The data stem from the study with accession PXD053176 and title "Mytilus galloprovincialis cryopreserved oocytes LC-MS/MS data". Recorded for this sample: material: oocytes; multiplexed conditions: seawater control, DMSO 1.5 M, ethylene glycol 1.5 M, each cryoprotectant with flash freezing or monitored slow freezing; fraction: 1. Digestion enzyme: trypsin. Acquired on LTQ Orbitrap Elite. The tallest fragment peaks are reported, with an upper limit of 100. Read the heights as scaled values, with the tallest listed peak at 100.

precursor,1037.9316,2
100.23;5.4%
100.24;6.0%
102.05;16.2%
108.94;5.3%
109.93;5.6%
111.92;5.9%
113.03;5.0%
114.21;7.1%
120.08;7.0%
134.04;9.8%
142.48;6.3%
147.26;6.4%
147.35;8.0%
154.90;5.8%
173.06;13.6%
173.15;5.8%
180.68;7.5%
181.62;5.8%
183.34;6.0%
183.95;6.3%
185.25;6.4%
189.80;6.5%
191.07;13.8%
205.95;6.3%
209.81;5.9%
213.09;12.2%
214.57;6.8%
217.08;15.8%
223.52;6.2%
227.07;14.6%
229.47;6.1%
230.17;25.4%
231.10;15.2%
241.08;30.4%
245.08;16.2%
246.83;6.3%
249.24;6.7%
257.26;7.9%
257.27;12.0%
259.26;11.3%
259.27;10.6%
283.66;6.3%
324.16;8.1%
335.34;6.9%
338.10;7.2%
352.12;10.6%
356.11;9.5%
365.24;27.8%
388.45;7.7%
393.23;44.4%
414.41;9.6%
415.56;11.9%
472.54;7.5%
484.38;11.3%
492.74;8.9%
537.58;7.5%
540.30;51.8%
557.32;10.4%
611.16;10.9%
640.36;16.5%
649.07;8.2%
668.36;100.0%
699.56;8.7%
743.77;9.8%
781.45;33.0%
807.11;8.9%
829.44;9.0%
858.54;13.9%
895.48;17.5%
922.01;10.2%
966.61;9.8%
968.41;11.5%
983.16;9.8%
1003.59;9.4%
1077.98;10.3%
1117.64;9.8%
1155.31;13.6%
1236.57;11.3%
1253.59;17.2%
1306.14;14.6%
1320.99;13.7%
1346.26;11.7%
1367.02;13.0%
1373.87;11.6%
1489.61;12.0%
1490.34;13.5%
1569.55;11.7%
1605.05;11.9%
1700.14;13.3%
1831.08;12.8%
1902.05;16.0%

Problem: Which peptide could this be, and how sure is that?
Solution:
- [TMT6plex]-YFQINNEDEEEEDGD (very high)

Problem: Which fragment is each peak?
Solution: 102.05 immonium E, 120.08 immonium F, 134.04 y1, 173.06 y2-H2O, 191.07 y2, 230.17 cleaved tag, 365.24 a1, 393.23 b1, 540.30 b2, 640.36 a3, 668.36 b3, 781.45 b4, 895.48 b5, 1236.57 b8-NH3, 1253.59 b8

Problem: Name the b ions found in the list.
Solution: b1, b2, b3, b4, b5 and b8.

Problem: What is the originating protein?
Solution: Large ribosomal subunit protein eL22 (MGAL_10B090182, A0A8B6F9E7), residues 119 to 133.

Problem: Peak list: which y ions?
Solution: y1 and y2.